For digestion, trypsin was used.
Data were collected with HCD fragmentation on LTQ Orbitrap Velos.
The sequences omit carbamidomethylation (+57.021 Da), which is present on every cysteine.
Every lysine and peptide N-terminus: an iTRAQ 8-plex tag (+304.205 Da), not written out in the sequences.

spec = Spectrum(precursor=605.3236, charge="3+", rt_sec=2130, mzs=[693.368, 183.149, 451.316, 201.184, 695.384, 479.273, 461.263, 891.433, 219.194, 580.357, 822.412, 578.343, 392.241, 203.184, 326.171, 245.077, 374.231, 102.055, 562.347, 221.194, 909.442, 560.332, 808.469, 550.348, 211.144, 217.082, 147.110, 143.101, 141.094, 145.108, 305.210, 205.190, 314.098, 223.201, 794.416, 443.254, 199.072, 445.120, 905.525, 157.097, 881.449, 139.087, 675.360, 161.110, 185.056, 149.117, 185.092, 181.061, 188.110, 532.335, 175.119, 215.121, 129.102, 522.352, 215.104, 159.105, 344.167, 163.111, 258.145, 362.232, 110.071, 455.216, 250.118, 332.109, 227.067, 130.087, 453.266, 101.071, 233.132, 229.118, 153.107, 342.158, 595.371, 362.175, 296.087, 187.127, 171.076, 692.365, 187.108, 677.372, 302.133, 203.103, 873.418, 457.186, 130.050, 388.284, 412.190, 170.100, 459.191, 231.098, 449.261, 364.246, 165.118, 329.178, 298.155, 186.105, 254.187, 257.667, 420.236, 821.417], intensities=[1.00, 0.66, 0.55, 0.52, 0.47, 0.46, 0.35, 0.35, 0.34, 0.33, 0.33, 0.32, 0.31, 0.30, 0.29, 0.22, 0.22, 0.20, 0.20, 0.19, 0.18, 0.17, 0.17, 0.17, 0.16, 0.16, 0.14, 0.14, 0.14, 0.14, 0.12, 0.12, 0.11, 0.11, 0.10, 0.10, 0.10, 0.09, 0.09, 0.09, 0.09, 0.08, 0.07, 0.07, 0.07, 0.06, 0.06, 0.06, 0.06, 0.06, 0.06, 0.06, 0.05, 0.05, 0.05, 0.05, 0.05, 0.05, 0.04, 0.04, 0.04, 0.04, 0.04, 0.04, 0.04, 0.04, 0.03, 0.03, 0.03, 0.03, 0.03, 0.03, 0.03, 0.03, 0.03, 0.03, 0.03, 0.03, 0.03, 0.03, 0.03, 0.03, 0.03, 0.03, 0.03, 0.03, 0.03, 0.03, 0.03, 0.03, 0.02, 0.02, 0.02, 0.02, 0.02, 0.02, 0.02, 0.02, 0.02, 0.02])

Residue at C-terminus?
Residue: lysine (K).

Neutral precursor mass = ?
1812.949 Da, which is the difference m/z − 1.00728 multiplied by 3.

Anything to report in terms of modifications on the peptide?
Modifications to report: none.

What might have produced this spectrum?
SSVDESPLDEK (0.99)

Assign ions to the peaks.
693.368  b4
183.149  int PL-CO
451.316  y1
695.384  y3
479.273  b2
461.263  b2-H2O
891.433  b6-H2O
580.357  y2
822.412  b5
578.343  b3
392.241  b1
326.171  int PLD
245.077  int DE
102.055  imm(E)
562.347  y2-H2O
909.442  b6
560.332  b3-H2O
808.469  y4
550.348  a3
211.144  int PL
217.082  int ES
305.210  intact tag
314.098  int DES-H2O
794.416  a5
199.072  int ES-H2O
905.525  y5
157.097  int SP-CO
881.449  a6
675.360  b4-H2O
185.092  int SP
215.104  int VD
455.216  int PLDE
332.109  int DES
227.067  int DE-H2O
453.266  y5++
229.118  int LD
187.108  int SV
677.372  y3-H2O
302.133  int SVD
364.246  a1

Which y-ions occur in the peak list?
y1, y2, y3, y4 and y5.

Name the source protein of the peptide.
Aldo-keto reductase family 1, member C13 (Akr1c12, A0A8I6AWI6, Rattus norvegicus), residues 124 to 134 (not unique: other genes encoding it, 2).

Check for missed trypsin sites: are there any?
Count: 0.